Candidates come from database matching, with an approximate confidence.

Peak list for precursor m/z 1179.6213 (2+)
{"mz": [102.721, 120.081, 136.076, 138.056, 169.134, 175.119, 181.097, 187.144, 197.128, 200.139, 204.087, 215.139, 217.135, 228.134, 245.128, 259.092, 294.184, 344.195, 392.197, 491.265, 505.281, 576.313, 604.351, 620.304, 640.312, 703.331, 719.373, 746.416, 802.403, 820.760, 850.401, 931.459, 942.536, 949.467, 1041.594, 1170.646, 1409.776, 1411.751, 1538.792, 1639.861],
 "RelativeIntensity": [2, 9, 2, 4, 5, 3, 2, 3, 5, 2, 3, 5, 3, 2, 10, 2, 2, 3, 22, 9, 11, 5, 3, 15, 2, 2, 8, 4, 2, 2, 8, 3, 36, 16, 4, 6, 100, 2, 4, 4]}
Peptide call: VPFFLDTEPAAEVPVAVTQTAR (99%)
Monoisotopic mass: 2357.2267 Da | Intensity explained: 86% | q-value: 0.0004 | Protein: Uncharacterized protein (Tb08.12O16.500, Q57YE3) | Protein positions: 621-642 | Protein's organism: Trypanosoma brucei | Order not shown by the fragments: V1-P2, T7-E8, P9-A11, P14-V15, A16-V17, T18-A21
What each peak is: 120.081 (Imm-F); 169.134 (a2); 175.119 (y1); 197.128 (b2); 217.135 (PF-CO internal); 245.128 (PF internal); 344.195 (b3); 392.197 (PFF internal); 491.265 (b4); 505.281 (PFFL internal); 576.313 (y5); 604.351 (b5); 620.304 (PFFLD internal); 719.373 (b6); 746.416 (y7); 802.403 (b7-H2O); 931.459 (b8-H2O); 942.536 (y9); 949.467 (b8); 1041.594 (y10); 1170.646 (y11); 1409.776 (y14); 1639.861 (y16)

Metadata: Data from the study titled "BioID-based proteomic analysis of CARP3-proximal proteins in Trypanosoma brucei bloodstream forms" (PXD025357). Species: Trypanosoma brucei. The sample: material: cells; time: bloodstream form. Digestion protease: trypsin. The peptides were measured on Q Exactive. Processing: isotope clusters collapsed and converted to charge 1; other peaks left as measured.